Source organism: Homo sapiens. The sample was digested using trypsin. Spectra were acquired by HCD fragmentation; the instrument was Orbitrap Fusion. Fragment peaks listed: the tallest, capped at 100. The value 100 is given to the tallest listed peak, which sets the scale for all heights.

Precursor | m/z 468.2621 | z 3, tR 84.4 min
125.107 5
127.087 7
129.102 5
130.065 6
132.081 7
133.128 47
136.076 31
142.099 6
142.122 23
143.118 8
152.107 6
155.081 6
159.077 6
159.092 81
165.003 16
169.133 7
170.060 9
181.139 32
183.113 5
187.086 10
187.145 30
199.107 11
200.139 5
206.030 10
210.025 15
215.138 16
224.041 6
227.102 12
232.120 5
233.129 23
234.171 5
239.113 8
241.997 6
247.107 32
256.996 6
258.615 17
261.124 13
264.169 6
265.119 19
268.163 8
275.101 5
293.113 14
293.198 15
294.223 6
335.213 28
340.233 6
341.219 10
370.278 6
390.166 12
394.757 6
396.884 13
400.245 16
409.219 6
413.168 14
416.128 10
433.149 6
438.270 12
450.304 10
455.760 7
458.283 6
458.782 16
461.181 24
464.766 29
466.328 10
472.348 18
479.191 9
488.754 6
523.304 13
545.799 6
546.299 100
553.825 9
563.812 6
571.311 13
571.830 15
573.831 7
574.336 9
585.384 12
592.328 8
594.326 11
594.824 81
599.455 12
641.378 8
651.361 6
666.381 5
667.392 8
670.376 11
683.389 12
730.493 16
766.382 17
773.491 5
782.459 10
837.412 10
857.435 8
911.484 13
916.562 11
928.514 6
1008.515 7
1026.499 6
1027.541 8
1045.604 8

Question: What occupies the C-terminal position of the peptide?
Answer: R, that is, arginine.

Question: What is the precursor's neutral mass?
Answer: Computed: 1401.764 Da. Method: (m/z − 1.00728) × 3.

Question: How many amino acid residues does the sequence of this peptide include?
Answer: Residues: 11.

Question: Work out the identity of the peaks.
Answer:
136.076  Y immonium
181.139  y1
187.145  a2
215.138  b2
293.198  y4++
390.166  internal PYE
396.884  y9+++
400.245  y6++
455.760  y7-H2O++
464.766  y7++
546.299  y8++
585.384  y4
594.824  y9++
683.389  y5-NH3
782.459  y6-NH3
928.514  y7

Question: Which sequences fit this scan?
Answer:
1. LTPYEVDELR(+6.02)R(+6.02) (0.99)